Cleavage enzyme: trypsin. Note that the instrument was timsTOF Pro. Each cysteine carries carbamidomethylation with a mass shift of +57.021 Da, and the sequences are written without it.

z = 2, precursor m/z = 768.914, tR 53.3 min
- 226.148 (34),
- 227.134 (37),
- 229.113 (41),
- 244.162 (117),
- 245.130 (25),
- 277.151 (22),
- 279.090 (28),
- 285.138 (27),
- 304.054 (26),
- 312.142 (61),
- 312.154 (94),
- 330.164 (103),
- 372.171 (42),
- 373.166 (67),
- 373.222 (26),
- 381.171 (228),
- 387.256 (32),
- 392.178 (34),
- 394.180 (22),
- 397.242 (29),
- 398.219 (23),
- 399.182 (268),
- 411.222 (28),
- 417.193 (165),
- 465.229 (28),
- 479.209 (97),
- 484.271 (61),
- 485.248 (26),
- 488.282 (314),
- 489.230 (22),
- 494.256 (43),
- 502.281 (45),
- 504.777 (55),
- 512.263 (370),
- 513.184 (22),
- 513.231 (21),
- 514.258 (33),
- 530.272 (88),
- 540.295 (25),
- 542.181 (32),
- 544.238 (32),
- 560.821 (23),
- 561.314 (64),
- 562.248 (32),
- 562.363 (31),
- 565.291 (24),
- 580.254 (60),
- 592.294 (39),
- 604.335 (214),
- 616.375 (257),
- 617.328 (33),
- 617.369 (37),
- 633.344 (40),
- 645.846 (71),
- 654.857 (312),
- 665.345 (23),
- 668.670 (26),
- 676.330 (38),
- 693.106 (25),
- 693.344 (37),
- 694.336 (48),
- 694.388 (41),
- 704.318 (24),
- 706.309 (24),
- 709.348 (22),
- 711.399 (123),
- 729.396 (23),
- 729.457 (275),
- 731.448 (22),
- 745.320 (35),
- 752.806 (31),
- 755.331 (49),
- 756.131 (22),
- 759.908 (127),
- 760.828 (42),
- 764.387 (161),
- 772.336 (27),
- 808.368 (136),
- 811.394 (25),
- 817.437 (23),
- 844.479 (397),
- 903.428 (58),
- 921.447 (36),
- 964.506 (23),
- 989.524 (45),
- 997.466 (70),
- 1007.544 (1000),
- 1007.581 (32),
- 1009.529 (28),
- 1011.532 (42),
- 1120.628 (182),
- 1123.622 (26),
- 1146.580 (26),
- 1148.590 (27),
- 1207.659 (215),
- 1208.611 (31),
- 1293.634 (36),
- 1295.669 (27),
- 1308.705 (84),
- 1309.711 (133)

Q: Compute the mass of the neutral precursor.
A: That works out to 1535.813 Da: (m/z − 1.00728) × 2.

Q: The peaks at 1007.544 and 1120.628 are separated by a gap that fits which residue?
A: The distance between the peaks is 113.084, which fits the residue mass of leucine or isoleucine (L/I), 113.084.

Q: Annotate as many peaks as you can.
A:
* 244.162 = y2
* 488.282 = y4
* 616.375 = y5
* 729.457 = y6
* 844.479 = y7
* 1007.544 = y8
* 1120.628 = y9
* 560.821 = y9^2
* 1207.659 = y10
* 604.335 = y10^2
* 1308.705 = y11
* 654.857 = y11^2
* 711.399 = y12^2
* 229.113 = b2
* 330.164 = b3
* 417.193 = b4
* 530.272 = b5
* 693.344 = b6
* 808.368 = b7
* 921.447 = b8
* 1146.580 = b10
* 227.134 = y2-17
* 373.222 = y3-18
* 645.846 = y11-18^2
* 312.154 = b3-18
* 399.182 = b4-18
* 512.263 = b5-18
* 903.428 = b8-18
* 565.291 = b10-17^2
* 502.281 = a5
* 665.345 = a6
* 759.908 = precursor-18^2
* 277.151 = IY internal
* 392.178 = IYD internal
* 465.229 = TSIY internal
* 479.209 = SIYD internal
* 1309.711 = y11 iso1

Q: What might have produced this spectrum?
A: DLTSIYDIKPFPK, probability 0.99

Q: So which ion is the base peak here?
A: At m/z 1007.544: y8, corresponding to the last 8 residues (YDIKPFPK), charge 1+.

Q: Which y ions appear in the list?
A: y2, y4, y5, y6, y7, y8, y9, y10, y11 and y12.